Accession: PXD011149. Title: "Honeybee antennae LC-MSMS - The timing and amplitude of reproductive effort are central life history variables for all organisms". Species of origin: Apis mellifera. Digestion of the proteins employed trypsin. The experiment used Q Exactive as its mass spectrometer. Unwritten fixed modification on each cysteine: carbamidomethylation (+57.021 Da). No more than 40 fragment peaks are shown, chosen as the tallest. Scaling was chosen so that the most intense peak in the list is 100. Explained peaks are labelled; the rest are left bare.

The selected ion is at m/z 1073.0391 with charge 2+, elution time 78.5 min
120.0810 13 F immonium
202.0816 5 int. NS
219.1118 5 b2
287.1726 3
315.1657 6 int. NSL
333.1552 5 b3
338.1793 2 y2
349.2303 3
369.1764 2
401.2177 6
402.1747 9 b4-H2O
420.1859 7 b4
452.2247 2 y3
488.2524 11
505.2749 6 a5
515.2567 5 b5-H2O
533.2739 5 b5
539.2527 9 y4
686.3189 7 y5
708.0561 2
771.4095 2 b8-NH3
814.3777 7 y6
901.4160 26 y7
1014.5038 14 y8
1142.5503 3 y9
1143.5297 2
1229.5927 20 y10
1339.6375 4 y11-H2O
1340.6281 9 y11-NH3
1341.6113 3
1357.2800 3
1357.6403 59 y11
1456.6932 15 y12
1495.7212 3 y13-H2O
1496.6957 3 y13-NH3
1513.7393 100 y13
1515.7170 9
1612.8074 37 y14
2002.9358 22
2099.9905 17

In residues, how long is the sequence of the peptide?
19 residues.

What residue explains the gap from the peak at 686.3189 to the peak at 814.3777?
Peak-to-peak difference 128.0588; matches glutamine (Q), residue mass 128.0586.

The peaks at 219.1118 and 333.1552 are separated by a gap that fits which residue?
Taking the difference yields 114.0434, in agreement with asparagine (N), residue mass 114.0429.

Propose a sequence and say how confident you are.
#1 FANSLVGVQSQLSQFSNYR: high, 99%

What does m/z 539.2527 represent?
Assignment for m/z 539.2527: y4, i.e. the last 4 residues (SNYR), charge 1+.

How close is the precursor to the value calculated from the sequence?
Calc. m/z 1073.0398, error -0.7 ppm.

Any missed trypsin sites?
No missed sites.